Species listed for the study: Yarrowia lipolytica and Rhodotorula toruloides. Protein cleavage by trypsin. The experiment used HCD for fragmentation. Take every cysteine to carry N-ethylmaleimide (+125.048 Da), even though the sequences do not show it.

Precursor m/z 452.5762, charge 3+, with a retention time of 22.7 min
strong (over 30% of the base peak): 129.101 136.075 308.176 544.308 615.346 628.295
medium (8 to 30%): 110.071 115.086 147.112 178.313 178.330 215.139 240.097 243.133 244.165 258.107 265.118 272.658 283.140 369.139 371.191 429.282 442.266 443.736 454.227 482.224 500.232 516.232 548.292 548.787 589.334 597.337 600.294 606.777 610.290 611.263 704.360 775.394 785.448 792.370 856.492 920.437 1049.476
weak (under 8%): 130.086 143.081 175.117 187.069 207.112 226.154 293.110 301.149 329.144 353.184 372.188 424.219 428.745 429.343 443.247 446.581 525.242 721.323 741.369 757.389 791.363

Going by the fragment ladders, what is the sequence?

The precursor, m/z 452.5762 with charge state 3+, has neutral mass 1354.707 Da.

y series, C-terminal residue first, counted from water plus a proton (19.018):
y1 147.112: +128.094 = K
y2 244.165: +97.053 = P
y4 429.282: +185.117 = a gap that could be G + K
y5 544.308: +115.026 = D
y6 615.346: +71.038 = A
y8 785.448: +170.102 = a gap that could be A + V, or G + L/I
y9 856.492: +71.044 = A
Subtracting the last y ion from MH+: 499.22 = a gap, left open

Reading from the N-terminal end, the b series starts at a proton (1.007):
b2 243.133: +242.126 = a gap that could be E + L/I, or K + N
b3 371.191: +128.058 = Q
b4 500.232: +129.041 = E
b 628.295: +128.063 = a gap that could be Q, or A + G
b 741.369: +113.074 = L/I

From b 628.295, y 785.448 and the neutral mass: 57.02 = G

These singly charged ions give only part of the sequence: [242.126]QEAGLAD[185.117]PK. L is written for L/I.

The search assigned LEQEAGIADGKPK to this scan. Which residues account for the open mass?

Gap 242.126 -> LE (242.127)
Gap 185.117 -> GK (185.116)
Its calculated mass is 1354.709 Da, and the precursor gives 1354.707.

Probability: 0.99
Explained peaks: y1 at 147.112, y2 at 244.165, y4 at 429.282, y5 at 544.308, y5^2+ at 272.658, y6 at 615.346, y6^2+ at 308.176, y8 at 785.448, y9 at 856.492, y9^2+ at 428.745, b2 at 243.133, b3 at 371.191, b4 at 500.232, b6 at 628.295, b7 at 741.369, y1-H2O at 129.101, y1-NH3 at 130.086, y2-H2O at 226.154, y6-H2O at 597.337, y11-H2O^2+ at 548.292, y11-NH3^2+ at 548.787, b3-H2O at 353.184, b4-H2O at 482.224, b6-H2O at 610.290, b6-NH3 at 611.263, a2 at 215.139, a6 at 600.294, p-H2O^3+ at 446.581, AD internal at 187.069, EQ-H2O internal at 240.097, EQ internal at 258.107, DGK internal at 301.149, QEA internal at 329.144, ADGK internal at 372.188